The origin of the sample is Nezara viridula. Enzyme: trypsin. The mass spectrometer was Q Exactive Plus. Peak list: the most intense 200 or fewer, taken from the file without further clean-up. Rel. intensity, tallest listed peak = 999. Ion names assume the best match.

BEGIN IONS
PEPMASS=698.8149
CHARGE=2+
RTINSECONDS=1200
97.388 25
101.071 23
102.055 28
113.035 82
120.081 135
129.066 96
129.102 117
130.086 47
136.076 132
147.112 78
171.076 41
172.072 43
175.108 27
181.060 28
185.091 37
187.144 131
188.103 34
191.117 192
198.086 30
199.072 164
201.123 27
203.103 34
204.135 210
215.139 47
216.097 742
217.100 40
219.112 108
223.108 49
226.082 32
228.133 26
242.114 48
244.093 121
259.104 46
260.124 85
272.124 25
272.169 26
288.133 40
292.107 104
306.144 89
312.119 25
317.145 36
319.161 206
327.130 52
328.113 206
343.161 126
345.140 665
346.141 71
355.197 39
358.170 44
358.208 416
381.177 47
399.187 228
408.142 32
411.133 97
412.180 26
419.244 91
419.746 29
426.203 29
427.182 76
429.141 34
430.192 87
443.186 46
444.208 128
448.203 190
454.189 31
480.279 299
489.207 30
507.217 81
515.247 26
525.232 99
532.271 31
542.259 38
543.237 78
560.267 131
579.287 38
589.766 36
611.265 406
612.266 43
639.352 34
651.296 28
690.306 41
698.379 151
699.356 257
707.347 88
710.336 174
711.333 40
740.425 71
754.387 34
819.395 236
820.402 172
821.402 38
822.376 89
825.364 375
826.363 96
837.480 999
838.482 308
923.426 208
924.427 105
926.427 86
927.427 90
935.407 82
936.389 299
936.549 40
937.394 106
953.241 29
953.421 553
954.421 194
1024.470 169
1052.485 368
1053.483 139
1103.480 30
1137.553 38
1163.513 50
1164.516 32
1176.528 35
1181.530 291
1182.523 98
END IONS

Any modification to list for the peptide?
The answer is no.

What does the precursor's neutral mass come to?
1395.615 Da, from (m/z − 1.00728) × 2.

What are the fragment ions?
imm Q (101.071); imm E (102.055); y_1-H2O+ (129.102); y_1-NH3+ (130.086); imm Y (136.076); y_1+ (147.112); a_2+ (188.103); b_2-H2O+ (198.086); b_2-NH3+ (199.072); y_2+ (204.135); b_2+ (216.097); b_2+ M+1 (217.100); NE-H2O internal (226.082); VQ internal (228.133); NE internal (244.093); a_3+ (317.145); y_3+ (319.161); b_3-H2O+ (327.130); b_3-NH3+ (328.113); NEV internal (343.161); b_3+ (345.140); b_3+ M+1 (346.141); YED internal (408.142); b_4-NH3+ (427.182); y_4-H2O+ (430.192); b_4+ (444.208); y_4+ (448.203); y_5+ (611.265); y_5+ M+1 (612.266); p-NH3++ (690.306); y_6+ (710.336); y_6+ M+1 (711.333); y_7+ (825.364); y_7+ M+1 (826.363); y_8-H2O+ (935.407); y_8-NH3+ (936.389); y_8-NH3+ M+1 (937.394); y_8+ (953.421); y_8+ M+1 (954.421); y_9+ (1052.485); y_9+ M+1 (1053.483); y_10-H2O+ (1163.513); y_10-H2O+ M+1 (1164.516); y_10+ (1181.530)

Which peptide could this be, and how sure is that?
TNEVQDVYEDGK - 99%

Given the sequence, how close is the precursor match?
From the calculated m/z, 698.8150, an error of -0.1 ppm follows.

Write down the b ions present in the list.
b2, b3 and b4.